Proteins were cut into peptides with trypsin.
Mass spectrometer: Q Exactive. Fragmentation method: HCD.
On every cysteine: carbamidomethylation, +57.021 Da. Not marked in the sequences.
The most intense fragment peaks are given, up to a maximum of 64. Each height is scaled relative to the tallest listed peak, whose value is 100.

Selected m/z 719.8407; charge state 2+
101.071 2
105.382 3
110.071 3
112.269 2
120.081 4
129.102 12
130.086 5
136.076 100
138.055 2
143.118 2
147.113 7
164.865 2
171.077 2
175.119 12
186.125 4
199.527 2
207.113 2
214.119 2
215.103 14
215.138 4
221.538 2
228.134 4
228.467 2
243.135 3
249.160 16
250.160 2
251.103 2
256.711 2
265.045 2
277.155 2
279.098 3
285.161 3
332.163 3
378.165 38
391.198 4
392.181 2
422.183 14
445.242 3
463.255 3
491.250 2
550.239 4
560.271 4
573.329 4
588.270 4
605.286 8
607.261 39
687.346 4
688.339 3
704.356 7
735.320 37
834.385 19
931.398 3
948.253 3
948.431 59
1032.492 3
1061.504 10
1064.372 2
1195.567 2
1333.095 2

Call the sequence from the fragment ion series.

Charge 2+ and m/z 719.8407 put the neutral mass of the precursor at 1437.667 Da.

With water plus a proton (19.018) as the starting point, the y ladder from the C-terminus reads:
y1 175.119: +156.101 = R
y3 422.183: +247.064 = a gap, perhaps C(+57.02) + S
y4 550.239: +128.056 = Q
y5 607.261: +57.022 = G
y6 735.320: +128.059 = Q
y7 834.385: +99.065 = V
y8 948.431: +114.046 = N
y9 1061.504: +113.073 = L/I
Delta (MH+ - last y): 377.17 = a stretch of undetermined residues

The b series goes from the N-terminus, and its starting value is a proton (1.007):
b2 215.103: +214.096 = a gap, perhaps D + V
b3 378.165: +163.062 = Y
b4 491.250: +113.085 = L/I
b5 605.286: +114.036 = N
b6 704.356: +99.070 = V

Partial sequence: <214.096>YLNVQGQ<247.064>R. I and L are not distinguished.

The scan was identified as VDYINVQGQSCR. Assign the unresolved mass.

The gap of 214.096 is VD, calculated 214.095.
The gap of 247.064 is SC(+57.02), calculated 247.063.
Total: 1437.667 Da calculated, 1437.667 Da from the precursor.

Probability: 99%
Peak assignments:
Imm-Q	101.071
Imm-Y	136.076
y1	175.119
internal NV-CO	186.125
internal NV	214.119
b2	215.103
internal IN	228.134
internal YI-CO	249.160
internal DY-CO	251.103
internal YI	277.155
internal DY	279.098
b3	378.165
internal YIN	391.198
internal DYI	392.181
y3	422.183
a4	463.255
b4	491.250
y4	550.239
b5-NH3	588.270
b5	605.286
y5	607.261
b6	704.356
y6	735.320
y7	834.385
y8-NH3	931.398
y8	948.431
y9	1061.504